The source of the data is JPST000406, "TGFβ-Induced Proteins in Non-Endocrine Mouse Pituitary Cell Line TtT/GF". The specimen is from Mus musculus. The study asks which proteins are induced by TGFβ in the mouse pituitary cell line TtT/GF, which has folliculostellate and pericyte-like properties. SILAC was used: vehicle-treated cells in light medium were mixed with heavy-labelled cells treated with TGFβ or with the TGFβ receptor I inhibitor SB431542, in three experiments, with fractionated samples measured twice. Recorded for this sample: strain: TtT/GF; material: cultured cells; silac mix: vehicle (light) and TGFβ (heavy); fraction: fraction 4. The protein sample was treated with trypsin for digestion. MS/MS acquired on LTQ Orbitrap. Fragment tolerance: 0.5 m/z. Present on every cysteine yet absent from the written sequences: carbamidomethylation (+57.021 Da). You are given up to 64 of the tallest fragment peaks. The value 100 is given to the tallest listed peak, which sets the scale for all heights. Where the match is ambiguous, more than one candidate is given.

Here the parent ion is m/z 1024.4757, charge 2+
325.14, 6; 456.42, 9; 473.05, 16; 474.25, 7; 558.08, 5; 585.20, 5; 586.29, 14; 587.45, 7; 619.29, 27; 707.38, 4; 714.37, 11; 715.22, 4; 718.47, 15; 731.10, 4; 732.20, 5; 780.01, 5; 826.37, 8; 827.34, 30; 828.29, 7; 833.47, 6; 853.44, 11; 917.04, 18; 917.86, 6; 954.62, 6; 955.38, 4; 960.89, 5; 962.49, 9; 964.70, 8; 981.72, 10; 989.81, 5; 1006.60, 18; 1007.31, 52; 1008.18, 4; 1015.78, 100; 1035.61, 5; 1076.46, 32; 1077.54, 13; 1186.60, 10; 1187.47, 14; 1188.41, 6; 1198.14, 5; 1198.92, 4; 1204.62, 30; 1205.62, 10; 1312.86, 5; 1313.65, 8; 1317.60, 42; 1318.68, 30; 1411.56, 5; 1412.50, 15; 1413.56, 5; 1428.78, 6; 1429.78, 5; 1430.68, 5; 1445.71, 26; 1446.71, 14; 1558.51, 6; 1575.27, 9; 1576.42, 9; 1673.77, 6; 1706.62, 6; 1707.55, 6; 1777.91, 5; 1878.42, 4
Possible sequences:
1. QSCGGLQLQNEDVYMATK[Label:13C(6)] (0.99)
Modified residues: a heavy SILAC label on K18 | Calculated monoisotopic mass: 2046.9446 Da | Matched intensity: 69% | Bond coverage: 12 of 17 | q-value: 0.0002 | From protein: Mitochondrial 10-formyltetrahydrofolate dehydrogenase (Aldh1l2, Q8K009) | Protein's organism: Mus musculus
Peaks accounted for:
- y_3, 325.14
- y_4, 456.42
- b_5-NH3, 473.05
- b_5-NH3 isotope, 474.25
- b_6-H2O, 585.20
- b_6-NH3, 586.29
- y_5, 619.29
- b_7-NH3 or y_12-H2O++, 714.37
- y_6, 718.47
- y_13++, 780.01
- b_8-H2O, 826.37
- b_8-NH3, 827.34
- b_8-NH3 isotope, 828.29
- y_7, 833.47
- y_16++, 917.04
- y_8, 962.49
- precursor-H2O++, 1015.78
- y_9, 1076.46
- y_9 isotope, 1077.54
- y_10-H2O, 1186.60
- y_10-NH3 or a_11, 1187.47
- y_10, 1204.62
- y_10 isotope, 1205.62
- b_12-NH3, 1313.65
- y_11, 1317.60
- y_11 isotope, 1318.68
- b_13-H2O, 1411.56
- y_12-NH3, 1428.78
- y_12, 1445.71
- y_12 isotope, 1446.71
- b_15-NH3, 1706.62
- b_15-NH3 isotope, 1707.55
- b_16-NH3, 1777.91